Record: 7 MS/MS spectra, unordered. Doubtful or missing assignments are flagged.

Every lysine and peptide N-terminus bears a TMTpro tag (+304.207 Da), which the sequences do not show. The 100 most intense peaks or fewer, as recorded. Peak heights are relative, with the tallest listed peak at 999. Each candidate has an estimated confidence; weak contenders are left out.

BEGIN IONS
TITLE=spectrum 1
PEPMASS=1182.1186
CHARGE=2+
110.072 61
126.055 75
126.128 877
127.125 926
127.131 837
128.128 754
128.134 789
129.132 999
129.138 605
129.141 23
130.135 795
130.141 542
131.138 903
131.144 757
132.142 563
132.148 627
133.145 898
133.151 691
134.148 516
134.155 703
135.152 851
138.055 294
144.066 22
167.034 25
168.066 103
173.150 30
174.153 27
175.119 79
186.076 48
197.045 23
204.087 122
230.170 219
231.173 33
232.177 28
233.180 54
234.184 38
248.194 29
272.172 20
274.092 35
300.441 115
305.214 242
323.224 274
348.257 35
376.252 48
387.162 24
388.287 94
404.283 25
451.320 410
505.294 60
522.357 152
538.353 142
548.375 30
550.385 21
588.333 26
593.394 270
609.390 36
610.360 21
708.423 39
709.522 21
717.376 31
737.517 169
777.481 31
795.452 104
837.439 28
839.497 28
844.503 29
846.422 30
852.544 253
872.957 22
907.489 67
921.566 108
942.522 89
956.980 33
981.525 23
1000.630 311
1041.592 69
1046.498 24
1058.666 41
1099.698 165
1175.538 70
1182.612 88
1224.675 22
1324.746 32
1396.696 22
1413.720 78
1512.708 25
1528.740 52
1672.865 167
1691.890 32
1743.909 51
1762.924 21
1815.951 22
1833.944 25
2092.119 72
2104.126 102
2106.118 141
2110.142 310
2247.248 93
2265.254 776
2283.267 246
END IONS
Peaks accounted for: 451.320 (y1 +K); 522.357 (y2 +A); 593.394 (y3 +A); 708.423 (y4 +D); 795.452 (y5 +S); 942.522 (y6 +F); 1041.592 (y7 +V); 737.517 (b1 +K); 852.544 (b2 +D); 1413.720 (y11-98); 1528.740 (y12-98); 921.566 (b3-98); 1224.675 (b6-98); 1672.865 (b10-98); 1743.909 (b11-98); 709.522 (a1); 305.214 (whole tag); 126.128 (reporter); 127.125 (reporter); 127.131 (reporter); 128.128 (reporter); 128.134 (reporter); 129.132 (reporter); 129.138 (reporter); 129.141 (reporter); 130.135 (reporter); 130.141 (reporter); 131.138 (reporter); 131.144 (reporter); 132.142 (reporter); 132.148 (reporter); 133.145 (reporter); 133.151 (reporter); 134.148 (reporter); 134.155 (reporter); 135.152 (reporter)
Interpretation: KDS[Phospho]SSEVFSDAAK
Estimated confidence: more likely than not, 75%
Other candidates: KDSSS[Phospho]EVFSDAAK (less likely, 15%); KDSS[Phospho]SEVFSDAAK (less likely, 10%)
The site of the modification is ambiguous.

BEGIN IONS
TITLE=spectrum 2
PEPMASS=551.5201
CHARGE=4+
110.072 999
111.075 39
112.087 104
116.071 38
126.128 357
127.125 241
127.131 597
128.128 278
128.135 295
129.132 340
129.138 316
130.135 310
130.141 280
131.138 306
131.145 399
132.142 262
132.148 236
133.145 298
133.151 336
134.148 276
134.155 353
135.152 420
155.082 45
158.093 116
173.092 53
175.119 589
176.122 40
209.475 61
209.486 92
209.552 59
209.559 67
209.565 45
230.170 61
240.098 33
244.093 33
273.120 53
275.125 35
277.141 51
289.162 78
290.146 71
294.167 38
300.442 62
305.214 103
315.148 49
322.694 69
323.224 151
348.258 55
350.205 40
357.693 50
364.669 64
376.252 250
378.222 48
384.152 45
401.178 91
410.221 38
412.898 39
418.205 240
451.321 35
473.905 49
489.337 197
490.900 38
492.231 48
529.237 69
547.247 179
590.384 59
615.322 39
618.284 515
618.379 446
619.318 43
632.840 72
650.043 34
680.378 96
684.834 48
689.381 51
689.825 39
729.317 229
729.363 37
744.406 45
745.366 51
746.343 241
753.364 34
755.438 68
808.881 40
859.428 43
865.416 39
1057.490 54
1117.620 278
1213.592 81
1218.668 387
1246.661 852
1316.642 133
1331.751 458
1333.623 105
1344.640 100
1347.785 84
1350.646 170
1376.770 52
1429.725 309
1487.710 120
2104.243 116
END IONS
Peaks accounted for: 175.119 (y1 +R); 290.146 (y2 +D); 418.205 (y3 +Q); 547.247 (y4 +E); 618.284 (y5 +A); 746.343 (y6 +Q); 859.428 (y7 +I); 529.237 (y12^3); 376.252 (b1 +A); 489.337 (b2 +L); 618.379 (b3 +E); 755.438 (b4 +H); 378.222 (b4^2); 350.205 (b6^3 +HR); 1344.640 (b8 +S[Phospho]E); 729.363 (b9^2 +I); 158.093 (y1-17); 273.120 (y2-17); 401.178 (y3-17); 729.317 (y6-17); 364.669 (y6-18^2); 1057.490 (y9-98); 1213.592 (y10-98); 1350.646 (y11-98); 1487.710 (y12-98); 808.881 (y13-98^2); 865.416 (y14-98^2); 1117.620 (b7-98); 1246.661 (b8-98); 680.378 (b9-98^2); 744.406 (b10-98^2); 348.258 (a1); 590.384 (a3); 1316.642 (a8); 244.093 (internal QD); 275.125 (internal HH); 294.167 (internal HR); 110.072 (H immonium); 112.087 (R-17 immonium); 305.214 (whole tag); 126.128 (reporter); 127.125 (reporter); 127.131 (reporter); 128.128 (reporter); 128.135 (reporter); 129.132 (reporter); 129.138 (reporter); 130.135 (reporter); 130.141 (reporter); 131.138 (reporter); 131.145 (reporter); 132.142 (reporter); 132.148 (reporter); 133.145 (reporter); 133.151 (reporter); 134.148 (reporter); 134.155 (reporter); 135.152 (reporter); 111.075 (H immonium+i); 176.122 (y1+i)
Interpretation: ALEHHRS[Phospho]EIQAEQDR
Estimated confidence: almost certain, 99%
Calculated mass: 2202.0503 Da; Order not shown by the fragments: H5-R6, S7-E8

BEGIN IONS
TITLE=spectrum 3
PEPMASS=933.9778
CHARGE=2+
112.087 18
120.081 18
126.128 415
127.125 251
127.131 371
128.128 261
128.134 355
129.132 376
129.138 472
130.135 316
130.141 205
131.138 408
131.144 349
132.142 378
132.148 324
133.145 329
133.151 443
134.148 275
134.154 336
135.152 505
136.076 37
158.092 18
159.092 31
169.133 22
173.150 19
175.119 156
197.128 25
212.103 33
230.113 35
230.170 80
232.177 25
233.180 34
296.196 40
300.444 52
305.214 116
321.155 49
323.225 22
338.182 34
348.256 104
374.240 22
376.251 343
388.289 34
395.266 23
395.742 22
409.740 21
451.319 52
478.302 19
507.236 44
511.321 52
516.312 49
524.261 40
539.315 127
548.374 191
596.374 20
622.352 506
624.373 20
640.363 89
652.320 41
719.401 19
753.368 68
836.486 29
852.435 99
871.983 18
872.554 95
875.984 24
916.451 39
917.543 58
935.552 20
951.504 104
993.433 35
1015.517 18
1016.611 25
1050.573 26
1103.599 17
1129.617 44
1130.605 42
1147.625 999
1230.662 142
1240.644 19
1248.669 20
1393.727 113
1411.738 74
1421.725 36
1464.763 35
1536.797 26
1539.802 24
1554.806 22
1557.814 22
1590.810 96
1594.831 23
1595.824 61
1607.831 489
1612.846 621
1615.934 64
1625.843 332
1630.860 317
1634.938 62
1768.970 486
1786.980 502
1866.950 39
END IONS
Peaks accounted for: 175.119 (y1 +R); 338.182 (y2 +Y); 524.261 (y3 +W); 652.320 (y4 +Q); 753.368 (y5 +T); 852.435 (y6 +V); 951.504 (y7 +V); 1050.573 (y8 +V); 1147.625 (y9 +P); 376.251 (b1 +A); 539.315 (b2 +Y); 916.451 (b5 +T[Phospho]PV); 1015.517 (b6 +V); 158.092 (y1-17); 321.155 (y2-17); 507.236 (y3-17); 1129.617 (y9-18); 1130.605 (y9-17); 1230.662 (y10-98); 1393.727 (y11-98); 622.352 (b3-98); 719.401 (b4-98); 917.543 (b6-98); 1016.611 (b7-98); 348.256 (a1); 511.321 (a2); 1866.950 (p); 169.133 (internal PV-28); 197.128 (internal PV); 212.103 (internal TQ-18); 230.113 (internal TQ); 296.196 (internal PVV); 395.266 (internal PVVV); 624.373 (internal PVVVTQ); 112.087 (R-17 immonium); 136.076 (Y immonium); 159.092 (W immonium); 305.214 (whole tag); 126.128 (reporter); 127.125 (reporter); 127.131 (reporter); 128.128 (reporter); 128.134 (reporter); 129.132 (reporter); 129.138 (reporter); 130.135 (reporter); 130.141 (reporter); 131.138 (reporter); 131.144 (reporter); 132.142 (reporter); 132.148 (reporter); 133.145 (reporter); 133.151 (reporter); 134.148 (reporter); 134.154 (reporter); 135.152 (reporter)
Interpretation: AYT[Phospho]PVVVTQWYR
Estimated confidence: almost certain, 99%
Calculated mass: 1865.9402 Da; Order not shown by the fragments: none

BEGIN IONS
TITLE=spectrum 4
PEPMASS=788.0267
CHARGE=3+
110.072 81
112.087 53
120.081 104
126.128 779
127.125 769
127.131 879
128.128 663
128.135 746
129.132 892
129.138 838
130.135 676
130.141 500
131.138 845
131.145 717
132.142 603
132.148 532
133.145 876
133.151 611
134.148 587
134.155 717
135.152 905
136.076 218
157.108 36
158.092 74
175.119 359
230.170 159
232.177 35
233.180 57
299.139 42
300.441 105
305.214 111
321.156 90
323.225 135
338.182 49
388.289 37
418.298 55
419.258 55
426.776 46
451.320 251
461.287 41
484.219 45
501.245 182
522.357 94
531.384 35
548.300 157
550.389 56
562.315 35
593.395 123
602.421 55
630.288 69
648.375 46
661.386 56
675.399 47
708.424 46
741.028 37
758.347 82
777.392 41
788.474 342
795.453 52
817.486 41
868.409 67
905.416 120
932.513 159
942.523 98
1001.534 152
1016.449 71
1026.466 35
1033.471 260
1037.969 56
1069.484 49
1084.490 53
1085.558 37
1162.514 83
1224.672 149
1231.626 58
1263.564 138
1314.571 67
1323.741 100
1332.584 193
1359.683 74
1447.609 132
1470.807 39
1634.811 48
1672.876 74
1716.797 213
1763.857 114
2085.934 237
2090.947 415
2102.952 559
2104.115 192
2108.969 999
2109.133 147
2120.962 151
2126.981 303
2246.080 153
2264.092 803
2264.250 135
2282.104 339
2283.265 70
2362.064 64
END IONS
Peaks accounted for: 175.119 (y1 +R); 338.182 (y2 +Y); 501.245 (y3 +Y); 630.288 (y4 +E); 758.347 (y5 +Q); 905.416 (y6 +F); 1033.471 (y7 +Q); 1162.514 (y8 +E); 1263.564 (y9 +T); 419.258 (b1 +N); 548.300 (b2 +E); 661.386 (b3 +L); 817.486 (b4 +R); 932.513 (b5 +D); 157.108 (y1-18); 158.092 (y1-17); 321.156 (y2-17); 484.219 (y3-17); 1016.449 (y7-17); 1332.584 (y10-98); 1447.609 (y11-98); 1716.797 (y13-98); 1001.534 (b6-98); 1231.626 (b8-98); 1359.683 (b9-98); 1634.811 (b11-98); 1763.857 (b12-98); 2362.064 (p); 112.087 (R-17 immonium); 120.081 (F immonium); 136.076 (Y immonium); 305.214 (whole tag); 126.128 (reporter); 127.125 (reporter); 127.131 (reporter); 128.128 (reporter); 128.135 (reporter); 129.132 (reporter); 129.138 (reporter); 130.135 (reporter); 130.141 (reporter); 131.138 (reporter); 131.145 (reporter); 132.142 (reporter); 132.148 (reporter); 133.145 (reporter); 133.151 (reporter); 134.148 (reporter); 134.155 (reporter); 135.152 (reporter)
Interpretation: NELRDS[Phospho]TEQFQEYYR
Estimated confidence: almost certain, 98%
Calculated mass: 2361.0599 Da; Order not shown by the fragments: none

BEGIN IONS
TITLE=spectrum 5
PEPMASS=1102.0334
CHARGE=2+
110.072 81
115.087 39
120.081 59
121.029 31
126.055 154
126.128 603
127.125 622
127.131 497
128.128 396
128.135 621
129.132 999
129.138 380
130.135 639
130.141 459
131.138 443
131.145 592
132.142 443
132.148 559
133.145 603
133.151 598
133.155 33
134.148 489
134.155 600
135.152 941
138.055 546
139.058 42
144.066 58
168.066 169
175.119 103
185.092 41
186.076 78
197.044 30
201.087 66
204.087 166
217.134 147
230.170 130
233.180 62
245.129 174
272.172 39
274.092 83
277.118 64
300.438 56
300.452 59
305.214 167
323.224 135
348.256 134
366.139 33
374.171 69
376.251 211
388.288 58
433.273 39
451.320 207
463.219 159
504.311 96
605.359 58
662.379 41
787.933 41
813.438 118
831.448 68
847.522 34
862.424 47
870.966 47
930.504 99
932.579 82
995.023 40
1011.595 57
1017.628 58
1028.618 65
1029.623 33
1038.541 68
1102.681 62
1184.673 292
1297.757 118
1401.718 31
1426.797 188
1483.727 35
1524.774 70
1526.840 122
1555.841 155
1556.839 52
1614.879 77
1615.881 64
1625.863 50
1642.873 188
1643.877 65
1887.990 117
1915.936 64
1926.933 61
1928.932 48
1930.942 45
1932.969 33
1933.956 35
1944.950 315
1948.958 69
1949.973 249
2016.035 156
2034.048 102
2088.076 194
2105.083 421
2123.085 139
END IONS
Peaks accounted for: 463.219 (y4); 376.251 (b1 +A); 504.311 (b2 +Q); 605.359 (b3 +T); 662.379 (b4 +G); 1028.618 (b7 +PLR); 1524.774 (b11); 201.087 (y2-18); 1011.595 (b7-17); 1184.673 (b9-98); 1297.757 (b10-98); 1426.797 (b11-98); 1555.841 (b12-98); 1642.873 (b13-98); 2016.035 (b16-98); 348.256 (a1); 374.171 (internal PFE); 120.081 (F immonium); 305.214 (whole tag); 126.128 (reporter); 127.125 (reporter); 127.131 (reporter); 128.128 (reporter); 128.135 (reporter); 129.132 (reporter); 129.138 (reporter); 130.135 (reporter); 130.141 (reporter); 131.138 (reporter); 131.145 (reporter); 132.142 (reporter); 132.148 (reporter); 133.145 (reporter); 133.151 (reporter); 133.155 (reporter); 134.148 (reporter); 134.155 (reporter); 135.152 (reporter); 1029.623 (b7+i); 1556.839 (b12-98+i); 1643.877 (b13-98+i)
Interpretation: AQTGPLRSS[Phospho]LEESPFEA
Estimated confidence: about even, 60%
Other candidates: AQTGPLRS[Phospho]SLEESPFEA (less likely, 35%)
The site of the modification is ambiguous.

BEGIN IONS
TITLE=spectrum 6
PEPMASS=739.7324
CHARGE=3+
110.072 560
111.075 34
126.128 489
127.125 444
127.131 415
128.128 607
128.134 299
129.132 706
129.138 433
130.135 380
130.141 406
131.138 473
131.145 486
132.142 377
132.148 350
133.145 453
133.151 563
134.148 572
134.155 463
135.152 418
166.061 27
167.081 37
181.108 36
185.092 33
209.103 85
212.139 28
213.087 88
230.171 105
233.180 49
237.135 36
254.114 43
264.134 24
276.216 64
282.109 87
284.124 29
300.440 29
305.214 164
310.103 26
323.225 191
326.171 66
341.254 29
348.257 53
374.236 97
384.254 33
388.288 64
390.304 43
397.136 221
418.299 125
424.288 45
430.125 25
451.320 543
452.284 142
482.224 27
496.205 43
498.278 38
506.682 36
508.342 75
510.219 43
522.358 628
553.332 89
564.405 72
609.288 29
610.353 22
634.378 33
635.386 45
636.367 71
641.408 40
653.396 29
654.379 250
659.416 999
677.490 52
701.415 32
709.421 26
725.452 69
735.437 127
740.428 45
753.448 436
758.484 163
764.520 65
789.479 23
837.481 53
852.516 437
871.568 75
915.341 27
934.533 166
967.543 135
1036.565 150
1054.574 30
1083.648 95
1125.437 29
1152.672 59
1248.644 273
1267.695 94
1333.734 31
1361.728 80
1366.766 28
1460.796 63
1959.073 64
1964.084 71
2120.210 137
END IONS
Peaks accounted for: 451.320 (y1 +K); 522.358 (y2 +A); 659.416 (y3 +H); 758.484 (y4 +V); 871.568 (y5 +L); 1083.648 (y7 +PD); 452.284 (b1 +F); 553.332 (b2 +T); 654.379 (b3 +T); 753.448 (b4 +V); 852.516 (b5 +V); 967.543 (b6 +D); 641.408 (y3-18); 1152.672 (y8-98); 1267.695 (y9-98); 1366.766 (y10-98); 636.367 (b3-18); 735.437 (b4-18); 1036.565 (b7-98); 1248.644 (b9-98); 1361.728 (b10-98); 1460.796 (b11-98); 424.288 (a1); 725.452 (a4); 181.108 (internal HA-28); 185.092 (internal PD-28); 209.103 (internal HA); 213.087 (internal PD); 237.135 (internal VH); 326.171 (internal PDL); 110.072 (H immonium); 305.214 (whole tag); 126.128 (reporter); 127.125 (reporter); 127.131 (reporter); 128.128 (reporter); 128.134 (reporter); 129.132 (reporter); 129.138 (reporter); 130.135 (reporter); 130.141 (reporter); 131.138 (reporter); 131.145 (reporter); 132.142 (reporter); 132.148 (reporter); 133.145 (reporter); 133.151 (reporter); 134.148 (reporter); 134.155 (reporter); 135.152 (reporter); 111.075 (H immonium+i)
Interpretation: FTTVVDS[Phospho]PDLVHAK
Estimated confidence: almost certain, 99%
Calculated mass: 2216.1739 Da; Order not shown by the fragments: P8-D9

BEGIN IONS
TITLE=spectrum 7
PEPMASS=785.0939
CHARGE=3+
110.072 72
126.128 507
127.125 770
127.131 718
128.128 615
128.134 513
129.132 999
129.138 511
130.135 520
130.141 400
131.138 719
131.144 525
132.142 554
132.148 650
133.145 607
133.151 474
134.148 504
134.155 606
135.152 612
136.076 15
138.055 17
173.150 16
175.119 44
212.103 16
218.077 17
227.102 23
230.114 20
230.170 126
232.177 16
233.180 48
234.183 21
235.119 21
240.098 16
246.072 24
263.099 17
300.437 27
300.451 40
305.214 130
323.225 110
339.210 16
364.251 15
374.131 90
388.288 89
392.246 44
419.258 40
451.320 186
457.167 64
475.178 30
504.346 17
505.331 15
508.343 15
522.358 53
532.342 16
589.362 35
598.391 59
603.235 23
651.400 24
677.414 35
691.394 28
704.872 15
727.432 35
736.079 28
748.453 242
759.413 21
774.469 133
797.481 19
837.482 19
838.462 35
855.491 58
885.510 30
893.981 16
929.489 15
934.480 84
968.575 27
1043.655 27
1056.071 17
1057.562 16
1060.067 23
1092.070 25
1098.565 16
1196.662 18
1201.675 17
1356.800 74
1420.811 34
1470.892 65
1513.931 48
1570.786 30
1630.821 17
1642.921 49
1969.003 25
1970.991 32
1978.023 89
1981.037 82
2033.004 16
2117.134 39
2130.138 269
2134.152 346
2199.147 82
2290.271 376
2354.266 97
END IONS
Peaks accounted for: 451.320 (y1 +K); 677.414 (y3 +PE); 339.210 (y3^2); 774.469 (y4 +P); 1043.655 (y6 +LR); 392.246 (b1 +S); 505.331 (b2 +L); 691.394 (b4 +GE); 934.480 (b6 +QD); 364.251 (a1); 305.214 (whole tag); 126.128 (reporter); 127.125 (reporter); 127.131 (reporter); 128.128 (reporter); 128.134 (reporter); 129.132 (reporter); 129.138 (reporter); 130.135 (reporter); 130.141 (reporter); 131.138 (reporter); 131.144 (reporter); 132.142 (reporter); 132.148 (reporter); 133.145 (reporter); 133.151 (reporter); 134.148 (reporter); 134.155 (reporter); 135.152 (reporter)
Interpretation: SLGEQDQM[Oxidation]TLRPPEK
Estimated confidence: highly likely, 90%
Calculated mass: 2352.2604 Da; Order not shown by the fragments: G3-E4, Q5-D6, Q7-T9, L10-R11, P13-E14

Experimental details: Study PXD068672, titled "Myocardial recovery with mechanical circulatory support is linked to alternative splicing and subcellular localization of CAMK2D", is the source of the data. Sampled organism(s): Homo sapiens. Digestion: trypsin. Source instrument: Q Exactive HF-X. Fragments with a clear isotope pattern were recalculated as singly charged ions.